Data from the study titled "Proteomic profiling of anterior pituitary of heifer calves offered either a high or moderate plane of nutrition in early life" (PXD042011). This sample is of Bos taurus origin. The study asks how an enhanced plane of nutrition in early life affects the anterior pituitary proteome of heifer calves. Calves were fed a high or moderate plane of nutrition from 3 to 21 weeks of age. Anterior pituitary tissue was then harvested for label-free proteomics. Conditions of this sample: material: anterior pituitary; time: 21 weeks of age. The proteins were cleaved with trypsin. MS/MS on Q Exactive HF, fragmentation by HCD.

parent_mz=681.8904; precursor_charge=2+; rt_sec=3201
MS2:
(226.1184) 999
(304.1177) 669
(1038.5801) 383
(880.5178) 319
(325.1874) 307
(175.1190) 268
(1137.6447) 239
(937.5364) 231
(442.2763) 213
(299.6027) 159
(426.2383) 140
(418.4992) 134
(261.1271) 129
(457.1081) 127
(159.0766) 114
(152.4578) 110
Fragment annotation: {"175.1190": "y1", "442.2763": "y4", "880.5178": "y8", "937.5364": "y9", "1038.5801": "y10", "1137.6447": "y11", "226.1184": "b2", "325.1874": "b3", "426.2383": "b4", "159.0766": "internal-TG"}
Possible sequences:
1. PQVTGPIEVPVAR (0.99)
Monoisotopic mass: 1361.7667 Da; Bond coverage: 6 of 12; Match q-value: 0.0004; Precursor neutral mass: 1361.766 Da